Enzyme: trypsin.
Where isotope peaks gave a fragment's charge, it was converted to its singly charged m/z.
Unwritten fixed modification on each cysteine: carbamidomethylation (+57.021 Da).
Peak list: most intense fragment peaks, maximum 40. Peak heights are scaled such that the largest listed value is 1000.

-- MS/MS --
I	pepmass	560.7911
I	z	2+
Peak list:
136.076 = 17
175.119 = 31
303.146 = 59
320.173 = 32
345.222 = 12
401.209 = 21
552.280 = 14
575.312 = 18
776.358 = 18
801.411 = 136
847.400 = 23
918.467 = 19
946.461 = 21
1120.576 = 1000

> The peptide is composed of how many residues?
It contains 9 residues.

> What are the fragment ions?
175.12 (y1); 345.22 (y3); 575.31 (y5); 801.41 (y7); 401.21 (y7++); 320.17 (b2); 776.36 (b6); 847.40 (b7); 946.46 (b8); 303.15 (b2-NH3); 918.47 (a8); 552.28 (precursor-NH3++); 1120.58 (precursor); 136.08 (Imm-Y)

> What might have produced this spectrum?
YRPETEAVR
Confidence: 0.99
Close rivals: nothing close

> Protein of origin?
60S ribosomal protein L7a (LOC118262928, A0A2H1WFE5, Spodoptera frugiperda), residues 104 to 112 (not unique: other genes encoding it, 1).

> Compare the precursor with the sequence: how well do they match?
The m/z should be 560.7909 in theory, so the error is +0.3 ppm.

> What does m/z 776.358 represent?
The identity of the m/z 776.358 peak is b6: the first 6 residues (YRPETE), charge 1+.

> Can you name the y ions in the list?
y1, y3, y5 and y7.